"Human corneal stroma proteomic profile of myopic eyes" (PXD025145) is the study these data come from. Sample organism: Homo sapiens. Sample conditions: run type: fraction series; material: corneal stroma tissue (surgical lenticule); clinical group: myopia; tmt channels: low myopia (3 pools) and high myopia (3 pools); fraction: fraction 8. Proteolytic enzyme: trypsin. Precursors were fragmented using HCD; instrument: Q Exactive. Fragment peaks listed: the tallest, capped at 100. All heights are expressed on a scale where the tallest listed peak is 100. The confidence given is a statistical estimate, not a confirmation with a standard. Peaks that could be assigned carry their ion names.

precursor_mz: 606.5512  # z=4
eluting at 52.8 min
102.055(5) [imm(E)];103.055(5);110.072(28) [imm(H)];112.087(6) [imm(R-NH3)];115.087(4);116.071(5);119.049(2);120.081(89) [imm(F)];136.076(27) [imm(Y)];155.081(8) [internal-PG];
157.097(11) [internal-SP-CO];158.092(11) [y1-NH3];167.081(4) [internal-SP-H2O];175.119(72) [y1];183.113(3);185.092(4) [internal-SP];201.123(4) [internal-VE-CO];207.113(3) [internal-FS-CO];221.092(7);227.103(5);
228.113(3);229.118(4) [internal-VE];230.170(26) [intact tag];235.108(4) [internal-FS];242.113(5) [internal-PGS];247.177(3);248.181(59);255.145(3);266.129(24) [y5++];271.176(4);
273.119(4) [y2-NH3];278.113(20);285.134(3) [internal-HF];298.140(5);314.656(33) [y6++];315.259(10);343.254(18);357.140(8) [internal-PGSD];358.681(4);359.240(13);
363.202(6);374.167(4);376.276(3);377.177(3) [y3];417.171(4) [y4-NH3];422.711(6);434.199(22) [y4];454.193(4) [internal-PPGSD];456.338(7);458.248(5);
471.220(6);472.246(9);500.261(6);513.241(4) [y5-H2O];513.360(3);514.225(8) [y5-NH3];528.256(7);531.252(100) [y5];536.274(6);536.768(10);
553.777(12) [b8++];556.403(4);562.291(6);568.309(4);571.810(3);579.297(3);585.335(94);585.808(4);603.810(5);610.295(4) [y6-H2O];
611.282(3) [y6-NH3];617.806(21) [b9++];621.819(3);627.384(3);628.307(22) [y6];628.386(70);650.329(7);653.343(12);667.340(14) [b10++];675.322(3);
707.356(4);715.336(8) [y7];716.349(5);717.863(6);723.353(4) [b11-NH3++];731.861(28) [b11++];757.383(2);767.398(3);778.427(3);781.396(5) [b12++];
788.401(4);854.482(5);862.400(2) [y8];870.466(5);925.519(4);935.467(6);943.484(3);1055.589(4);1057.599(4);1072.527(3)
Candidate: (+229.16)-YGGLHFSDQVEVFSPPGSDR (prob. 99%)
Monoisotopic mass: 2422.1756 Da
Backbone bonds with an ion: 11 of 19
Source protein: Collagen alpha-2(VI) chain (COL6A2, P12110)
Location: 96-115
Species: Homo sapiens